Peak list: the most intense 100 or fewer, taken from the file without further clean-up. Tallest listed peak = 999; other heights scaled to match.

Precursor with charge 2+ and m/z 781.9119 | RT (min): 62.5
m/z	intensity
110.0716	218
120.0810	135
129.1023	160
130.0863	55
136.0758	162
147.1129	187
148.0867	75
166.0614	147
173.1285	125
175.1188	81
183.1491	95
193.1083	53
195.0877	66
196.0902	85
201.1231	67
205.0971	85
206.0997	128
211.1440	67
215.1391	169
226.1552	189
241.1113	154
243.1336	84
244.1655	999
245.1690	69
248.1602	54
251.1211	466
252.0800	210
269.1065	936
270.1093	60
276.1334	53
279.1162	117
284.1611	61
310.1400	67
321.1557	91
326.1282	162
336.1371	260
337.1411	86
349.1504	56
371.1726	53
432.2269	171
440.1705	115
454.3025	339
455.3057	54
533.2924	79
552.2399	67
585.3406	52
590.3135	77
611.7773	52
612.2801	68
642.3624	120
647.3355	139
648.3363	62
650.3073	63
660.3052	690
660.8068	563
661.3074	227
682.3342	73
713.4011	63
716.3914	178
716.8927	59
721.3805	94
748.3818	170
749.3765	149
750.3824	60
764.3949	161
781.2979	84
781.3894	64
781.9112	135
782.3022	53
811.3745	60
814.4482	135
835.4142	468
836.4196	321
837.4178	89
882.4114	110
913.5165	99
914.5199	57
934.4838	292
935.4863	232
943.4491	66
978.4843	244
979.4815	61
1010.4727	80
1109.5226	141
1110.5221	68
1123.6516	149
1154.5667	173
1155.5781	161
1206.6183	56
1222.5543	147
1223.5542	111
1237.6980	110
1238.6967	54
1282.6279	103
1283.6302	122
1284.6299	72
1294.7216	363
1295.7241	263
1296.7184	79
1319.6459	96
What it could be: {"MHGGGPIVTAGMPLPK": "99%"}
Mods: none; Molecular formula: C69H115N19O18S2; Explained intensity: 41%; Cleavages seen: 12 of 15; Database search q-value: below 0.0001; Precursor neutral mass: 1561.809 Da
Peaks accounted for:
110.0716,H immonium
129.1023,y1-18
130.0863,y1-17
147.1129,y1
226.1552,y2-18
241.1113,a2
244.1655,y2
245.1690,y2+i
269.1065,b2
270.1093,b2+i
326.1282,b3
440.1705,b5
454.3025,y4
455.3057,y4+i
585.3406,y5
642.3624,y6
650.3073,b7
713.4011,y7
716.3914,y15^2
716.8927,y15^2+i
781.9112,parent^2
814.4482,y8
913.5165,y9
914.5199,y9+i
978.4843,b11
979.4815,b11+i
1109.5226,b12
1110.5221,b12+i
1123.6516,y11
1237.6980,y13
1238.6967,y13+i
1294.7216,y14
1295.7241,y14+i
1296.7184,y14+2i
Probable co-eluting peptide: MFGAGYVSTGGPSTTK (2+, m/z 780.87): y2 248.1602, b2 279.1162, b3 336.1371, y5 533.2924, y6 590.3135, y7 647.3355, y8 748.3818, y9 835.4142, y10 934.4838, y12 1154.5667, y14 1282.6279

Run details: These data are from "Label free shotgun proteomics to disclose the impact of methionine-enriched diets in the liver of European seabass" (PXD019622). Sample from Dicentrarchus labrax. The sample: material: liver; time: 85 days of feeding. Proteolysis: trypsin. Analysis was carried out on Q Exactive.